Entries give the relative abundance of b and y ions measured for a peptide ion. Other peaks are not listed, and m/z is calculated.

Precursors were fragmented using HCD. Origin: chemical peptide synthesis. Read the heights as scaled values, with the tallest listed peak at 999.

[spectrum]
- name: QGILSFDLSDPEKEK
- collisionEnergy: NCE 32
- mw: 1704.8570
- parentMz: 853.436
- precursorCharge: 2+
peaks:
147.113   46 = y1 / 186.087   323 = b2 / 276.155   87 = y2 / 299.171   788 = b3 / 404.250   142 = y3 /
412.255   73 = b4 / 499.287   23 = b5 / 530.761   12 = y9 2+ / 533.293   22 = y4 / 604.296   26 = y10 2+ /
630.346   999 = y5 / 646.356   12 = b6 / 647.812   90 = y11 2+ / 704.354   61 = y12 2+ / 745.373   112 = y6 /
760.896   26 = y13 2+ / 761.383   64 = b7 / 789.406   30 = y14 2+ / 832.405   192 = y7 / 945.489   203 = y8 /
1060.516   266 = y9 / 1076.526   32 = b10 / 1207.584   236 = y10 / 1294.616   429 = y11 / 1407.700   239 = y12 /
1520.784   31 = y13 / 1577.806   13 = y14

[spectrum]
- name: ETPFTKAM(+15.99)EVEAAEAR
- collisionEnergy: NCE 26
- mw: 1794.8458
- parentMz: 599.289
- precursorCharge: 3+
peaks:
175.119   40 = y1 / 231.098   159 = b2 / 246.156   130 = y2 / 446.236   58 = y4 / 511.235   35 = y9 2+ /
517.273   309 = y5 / 610.801   100 = y11 2+ / 646.315   465 = y6 / 661.324   287 = y12 2+ / 734.859   273 = y13 2+ /
745.384   37 = y7 / 783.385   999 = y14 2+

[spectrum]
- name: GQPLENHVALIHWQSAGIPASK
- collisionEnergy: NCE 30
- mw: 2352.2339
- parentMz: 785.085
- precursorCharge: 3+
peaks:
147.113   137 = y1 / 186.087   500 = b2 / 234.145   267 = y2 / 283.140   40 = b3 / 305.182   34 = y3 /
402.235   999 = y4 / 572.340   91 = y6 / 591.307   249 = y11 2+ / 655.354   63 = b12 2+ / 730.409   206 = y8 /
739.909   112 = y14 2+ / 748.394   35 = b13 2+ / 776.369   70 = b7 / 789.444   85 = y15 2+ / 812.423   63 = b14 2+ /
857.973   107 = y16 2+ / 858.468   214 = y9 / 914.995   134 = y17 2+ / 919.968   141 = b17 2+ / 976.510   114 = b18 2+ /
979.516   95 = y18 2+ / 1036.058   41 = y19 2+ / 1044.547   202 = y10 / 1059.558   64 = b10 / 1060.555   33 = b20 2+ /
1084.584   514 = y20 2+ / 1172.642   77 = b11 / 1181.606   85 = y11 / 1294.690   25 = y12 / 1478.811   36 = y14

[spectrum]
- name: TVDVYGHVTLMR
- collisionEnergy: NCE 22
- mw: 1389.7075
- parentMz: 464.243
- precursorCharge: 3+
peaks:
175.119   7 = y1 / 201.123   137 = b2 / 306.159   4 = y2 / 316.150   24 = b3 / 378.713   19 = y6 2+ /
386.685   2 = b7 2+ / 407.224   28 = y7 2+ / 415.219   4 = b4 / 419.243   6 = y3 / 488.755   113 = y8 2+ /
520.291   25 = y4 / 538.289   64 = y9 2+ / 543.285   3 = b10 2+ / 578.282   1 = b5 / 595.803   999 = y10 2+ /
619.360   22 = y5 / 645.337   51 = y11 2+ / 756.419   9 = y6 / 772.362   3 = b7 / 813.440   19 = y7 /
976.503   14 = y8

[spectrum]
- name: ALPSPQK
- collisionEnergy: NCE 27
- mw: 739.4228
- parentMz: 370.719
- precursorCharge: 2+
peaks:
147.113   49 = y1 / 185.128   248 = b2 / 275.171   29 = y2 / 278.658   999 = y5 2+ / 335.200   11 = y6 2+ /
372.224   818 = y3 / 459.256   239 = y4 / 556.309   941 = y5

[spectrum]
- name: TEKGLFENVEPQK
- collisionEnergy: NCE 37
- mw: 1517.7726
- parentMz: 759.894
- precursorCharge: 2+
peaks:
147.113   97 = y1 / 231.098   88 = b2 / 275.171   111 = y2 / 359.193   31 = b3 / 372.224   999 = y3 /
403.208   6 = b7 2+ / 416.214   136 = b4 / 460.230   11 = b8 2+ / 501.267   76 = y4 / 529.298   67 = b5 /
600.335   33 = y5 / 644.848   47 = y11 2+ / 676.366   31 = b6 / 714.378   64 = y6 / 805.409   19 = b7 /
843.421   63 = y7 / 919.452   32 = b8 / 990.489   101 = y8 / 1018.520   17 = b9 / 1103.573   27 = y9 /
1147.563   20 = b10 / 1160.595   96 = y10 / 1288.690   24 = y11

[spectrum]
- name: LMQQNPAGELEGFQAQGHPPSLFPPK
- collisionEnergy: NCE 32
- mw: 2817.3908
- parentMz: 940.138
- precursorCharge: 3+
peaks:
147.113   31 = y1 / 244.166   197 = y2 / 245.132   113 = b2 / 341.218   999 = y3 / 373.190   149 = b3 /
441.758   12 = y8 2+ / 488.287   91 = y4 / 501.249   80 = b4 / 601.371   11 = y5 / 615.292   111 = b5 /
638.346   26 = y12 2+ / 702.375   14 = y13 2+ / 712.345   12 = b6 / 775.909   21 = y14 2+ / 783.382   20 = b7 /
785.456   49 = y7 / 804.420   98 = y15 2+ / 840.403   12 = b8 / 868.941   56 = y16 2+ / 882.508   557 = y8 /
925.483   86 = y17 2+ / 969.446   32 = b9 / 990.005   41 = y18 2+ / 1017.479   14 = b19 2+ / 1018.515   116 = y19 2+ /
1054.034   52 = y20 2+ / 1076.589   114 = y10 / 1102.560   387 = y21 2+ / 1109.521   11 = b21 2+ / 1159.582   55 = y22 2+ /
1204.647   43 = y11 / 1275.684   89 = y12 / 1403.743   47 = y13 / 1550.811   19 = y14 / 1607.833   71 = y15 /
1736.875   32 = y16 / 1849.960   15 = y17